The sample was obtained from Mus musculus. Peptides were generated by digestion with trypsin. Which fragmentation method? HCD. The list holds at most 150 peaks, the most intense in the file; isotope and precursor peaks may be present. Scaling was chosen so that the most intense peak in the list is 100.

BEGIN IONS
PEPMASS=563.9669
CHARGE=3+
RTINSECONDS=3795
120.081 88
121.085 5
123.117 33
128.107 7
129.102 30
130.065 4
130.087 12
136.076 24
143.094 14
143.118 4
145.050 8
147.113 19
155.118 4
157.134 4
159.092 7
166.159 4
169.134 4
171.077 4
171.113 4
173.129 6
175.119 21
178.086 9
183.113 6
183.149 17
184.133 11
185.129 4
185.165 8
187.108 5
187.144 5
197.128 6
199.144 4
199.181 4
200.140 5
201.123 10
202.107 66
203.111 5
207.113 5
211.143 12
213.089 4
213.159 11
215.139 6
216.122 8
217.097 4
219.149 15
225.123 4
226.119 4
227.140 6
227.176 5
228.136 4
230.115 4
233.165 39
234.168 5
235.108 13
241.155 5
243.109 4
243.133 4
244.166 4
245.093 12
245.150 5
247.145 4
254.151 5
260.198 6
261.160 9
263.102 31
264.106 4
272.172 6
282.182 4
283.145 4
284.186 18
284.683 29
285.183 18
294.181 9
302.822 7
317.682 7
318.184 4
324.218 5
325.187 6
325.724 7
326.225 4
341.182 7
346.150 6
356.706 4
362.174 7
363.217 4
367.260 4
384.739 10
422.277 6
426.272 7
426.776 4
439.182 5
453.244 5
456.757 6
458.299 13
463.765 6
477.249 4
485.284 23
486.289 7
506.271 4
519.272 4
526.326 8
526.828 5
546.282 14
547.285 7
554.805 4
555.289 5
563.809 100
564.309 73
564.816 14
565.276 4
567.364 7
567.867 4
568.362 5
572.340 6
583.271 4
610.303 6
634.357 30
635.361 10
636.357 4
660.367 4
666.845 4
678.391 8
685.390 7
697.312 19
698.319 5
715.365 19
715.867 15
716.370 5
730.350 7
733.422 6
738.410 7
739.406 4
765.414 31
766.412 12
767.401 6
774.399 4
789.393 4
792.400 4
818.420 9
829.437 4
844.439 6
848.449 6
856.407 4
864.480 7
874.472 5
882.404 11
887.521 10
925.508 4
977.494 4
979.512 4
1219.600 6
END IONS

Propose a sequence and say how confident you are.
LFPLNQEDVPDKFK
Confidence: 0.99

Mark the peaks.
m/z 120.081: immonium F
m/z 121.085: immonium F isotope
m/z 129.102: y1-H2O
m/z 130.087: y1-NH3
m/z 147.113: y1
m/z 233.165: a2
m/z 234.168: a2 isotope
m/z 261.160: b2
m/z 294.181: y2
m/z 317.682: y5²⁺
m/z 318.184: y5²⁺ isotope
m/z 325.187: internal PLN
m/z 341.182: internal PDK
m/z 422.277: y3
m/z 453.244: internal PLNQ
m/z 477.249: y12³⁺
m/z 610.303: y10²⁺
m/z 634.357: y5
m/z 635.361: y5 isotope
m/z 666.845: y11²⁺
m/z 697.312: internal PLNQED
m/z 698.319: internal PLNQED isotope
m/z 715.365: y12²⁺
m/z 715.867: y12²⁺ isotope
m/z 716.370: y12²⁺ 2nd isotope
m/z 733.422: y6
m/z 848.449: y7
m/z 977.494: y8
m/z 1219.600: y10